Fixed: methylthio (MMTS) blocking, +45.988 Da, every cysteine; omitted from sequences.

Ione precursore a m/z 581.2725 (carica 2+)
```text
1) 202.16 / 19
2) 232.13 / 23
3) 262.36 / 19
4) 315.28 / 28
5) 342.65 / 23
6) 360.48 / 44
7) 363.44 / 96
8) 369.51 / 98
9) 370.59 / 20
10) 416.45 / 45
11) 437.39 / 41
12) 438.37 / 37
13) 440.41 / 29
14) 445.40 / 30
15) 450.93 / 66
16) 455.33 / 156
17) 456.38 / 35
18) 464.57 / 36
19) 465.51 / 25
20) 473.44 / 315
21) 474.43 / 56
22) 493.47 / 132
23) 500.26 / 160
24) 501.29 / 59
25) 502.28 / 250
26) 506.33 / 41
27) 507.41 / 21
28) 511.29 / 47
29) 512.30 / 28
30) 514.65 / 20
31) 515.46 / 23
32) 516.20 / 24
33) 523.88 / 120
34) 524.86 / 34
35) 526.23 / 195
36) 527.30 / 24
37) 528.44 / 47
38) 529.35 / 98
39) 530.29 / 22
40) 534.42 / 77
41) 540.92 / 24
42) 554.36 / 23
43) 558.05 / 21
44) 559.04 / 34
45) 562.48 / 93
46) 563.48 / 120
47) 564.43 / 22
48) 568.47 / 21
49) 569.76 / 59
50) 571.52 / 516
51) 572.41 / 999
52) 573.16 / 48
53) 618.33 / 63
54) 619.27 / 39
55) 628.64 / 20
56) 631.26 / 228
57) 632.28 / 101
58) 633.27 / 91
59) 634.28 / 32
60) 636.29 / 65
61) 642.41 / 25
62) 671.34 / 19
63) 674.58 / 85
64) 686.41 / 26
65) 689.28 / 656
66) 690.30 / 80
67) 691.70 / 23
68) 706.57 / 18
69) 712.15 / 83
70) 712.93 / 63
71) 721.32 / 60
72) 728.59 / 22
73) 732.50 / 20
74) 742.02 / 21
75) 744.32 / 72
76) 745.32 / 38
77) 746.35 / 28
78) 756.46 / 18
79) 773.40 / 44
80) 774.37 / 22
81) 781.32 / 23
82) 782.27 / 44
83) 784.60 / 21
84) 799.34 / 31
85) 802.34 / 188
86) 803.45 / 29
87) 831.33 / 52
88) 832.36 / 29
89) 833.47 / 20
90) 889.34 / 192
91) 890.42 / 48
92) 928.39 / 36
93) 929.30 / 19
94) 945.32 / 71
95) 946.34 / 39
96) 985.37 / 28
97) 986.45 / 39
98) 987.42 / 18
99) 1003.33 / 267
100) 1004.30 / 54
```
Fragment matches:
572.41,p-H2O++
689.28,y5
473.44,b5
1003.33,y8
502.28,y8++
526.23,y4
889.34,y7
802.34,y6
455.33,b5-H2O
690.30,y5 isotope
636.29,b6
618.33,b6-H2O
474.43,b5 isotope
1004.30,y8 isotope
890.42,y7 isotope
782.27,b7-NH3
986.45,y8-NH3
456.38,b5-H2O isotope
799.34,b7
803.45,y6 isotope
527.30,y4 isotope
781.32,b7-H2O
ID: SANSLYYTDK (almost certain)
Elemental formula: C51H76N12O19
Precursor error: -3.9 ppm
Matched intensity: 48%
Backbone bonds with an ion: 6 of 9
Measured neutral mass: 1160.530 Da

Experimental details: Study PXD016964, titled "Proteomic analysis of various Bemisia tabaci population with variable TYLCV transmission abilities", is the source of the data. Sample source (organism): Bemisia tabaci. Sample conditions: material: whole adult insects; medium: cotton seedlings. The proteins were cleaved with trypsin. Measurements were performed with LTQ Orbitrap Velos as the instrument. Fragment m/z values are accurate only to about 0.5.